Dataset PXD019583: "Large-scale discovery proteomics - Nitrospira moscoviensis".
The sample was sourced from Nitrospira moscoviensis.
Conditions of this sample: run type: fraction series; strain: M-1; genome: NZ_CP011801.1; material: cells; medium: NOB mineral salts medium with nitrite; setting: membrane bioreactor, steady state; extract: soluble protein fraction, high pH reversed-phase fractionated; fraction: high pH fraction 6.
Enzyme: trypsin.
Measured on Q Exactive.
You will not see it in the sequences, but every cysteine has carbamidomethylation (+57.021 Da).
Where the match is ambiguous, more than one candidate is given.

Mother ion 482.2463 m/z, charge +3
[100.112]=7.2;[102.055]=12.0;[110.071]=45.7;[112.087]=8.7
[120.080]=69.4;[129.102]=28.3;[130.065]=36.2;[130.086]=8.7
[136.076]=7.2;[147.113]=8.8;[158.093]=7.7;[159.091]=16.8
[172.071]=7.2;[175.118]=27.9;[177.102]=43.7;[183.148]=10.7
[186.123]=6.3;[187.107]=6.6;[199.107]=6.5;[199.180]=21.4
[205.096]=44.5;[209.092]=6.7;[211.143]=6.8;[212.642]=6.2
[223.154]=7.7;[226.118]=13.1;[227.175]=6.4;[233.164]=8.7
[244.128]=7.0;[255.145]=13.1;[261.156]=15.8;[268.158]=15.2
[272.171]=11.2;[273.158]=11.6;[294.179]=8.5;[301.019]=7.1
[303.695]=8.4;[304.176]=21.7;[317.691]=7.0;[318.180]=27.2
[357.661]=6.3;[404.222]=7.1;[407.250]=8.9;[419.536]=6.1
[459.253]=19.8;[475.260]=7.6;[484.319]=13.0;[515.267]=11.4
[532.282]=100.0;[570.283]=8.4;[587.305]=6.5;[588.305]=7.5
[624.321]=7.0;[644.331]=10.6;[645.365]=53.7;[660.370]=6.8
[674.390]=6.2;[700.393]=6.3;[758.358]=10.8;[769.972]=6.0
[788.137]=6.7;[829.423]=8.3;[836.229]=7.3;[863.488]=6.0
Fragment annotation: 147.113 is y(1) +K; 261.156 is y(2) +N; 459.253 is y(4) +PT; 588.305 is y(5) +E; 304.176 is b(2) +RF; 587.305 is b(4) +PW; 644.331 is b(5) +G; 758.358 is b(6) +N; 129.102 is y(1)-18; 130.086 is y(1)-17; 244.128 is y(2)-17; 570.283 is b(4)-17; 102.055 is imm(E); 112.087 is imm(R-17); 120.080 is imm(F); 159.091 is imm(W)
Potential peptides:
1. RFPWGNVEPTNK (0.99)
PTMs: none | Mass error: -6.1 ppm | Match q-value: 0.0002